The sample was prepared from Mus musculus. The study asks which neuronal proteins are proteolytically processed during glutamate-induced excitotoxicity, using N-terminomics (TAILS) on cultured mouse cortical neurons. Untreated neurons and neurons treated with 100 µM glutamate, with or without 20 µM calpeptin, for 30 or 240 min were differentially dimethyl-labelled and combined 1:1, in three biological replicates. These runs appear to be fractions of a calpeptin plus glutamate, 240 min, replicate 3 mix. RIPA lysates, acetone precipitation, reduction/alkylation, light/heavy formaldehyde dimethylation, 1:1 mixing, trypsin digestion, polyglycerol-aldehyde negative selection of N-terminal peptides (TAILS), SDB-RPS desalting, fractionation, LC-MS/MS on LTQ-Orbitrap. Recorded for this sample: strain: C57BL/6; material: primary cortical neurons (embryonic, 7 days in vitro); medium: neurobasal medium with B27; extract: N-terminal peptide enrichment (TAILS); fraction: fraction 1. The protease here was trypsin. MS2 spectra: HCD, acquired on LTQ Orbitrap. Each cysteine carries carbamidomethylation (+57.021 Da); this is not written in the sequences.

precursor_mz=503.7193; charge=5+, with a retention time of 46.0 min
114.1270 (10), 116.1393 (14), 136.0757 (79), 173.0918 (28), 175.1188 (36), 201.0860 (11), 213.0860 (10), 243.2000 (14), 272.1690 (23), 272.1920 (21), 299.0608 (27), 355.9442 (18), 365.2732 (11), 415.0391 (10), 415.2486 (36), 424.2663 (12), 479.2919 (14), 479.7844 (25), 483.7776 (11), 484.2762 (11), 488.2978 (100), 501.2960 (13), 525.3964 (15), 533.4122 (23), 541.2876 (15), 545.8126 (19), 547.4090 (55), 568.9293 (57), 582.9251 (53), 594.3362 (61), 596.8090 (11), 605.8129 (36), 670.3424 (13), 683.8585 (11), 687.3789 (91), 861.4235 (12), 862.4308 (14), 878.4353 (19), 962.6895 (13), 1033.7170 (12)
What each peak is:
136.0757 → Y immonium
175.1188 → y1
213.0860 → int(PD)
365.2732 → b9^3
424.2663 → y8^2
479.2919 → y9-H2O^2
479.7844 → y9-NH3^2
488.2978 → y9^2
501.2960 → int(PDQK(me2+4))
545.8126 → y10^2
547.4090 → b9^2
582.9251 → b10^2
594.3362 → y11^2
670.3424 → y7-NH3
687.3789 → y7
Shortlist:
1. (me2+4)-VK(me2+4)IVTVK(me2+4)TQAYPDQK(me2+4)PGTSGLR (weak, 40%)
2. another sequence or form (weak, 60%)
Observed mass: 2513.560 Da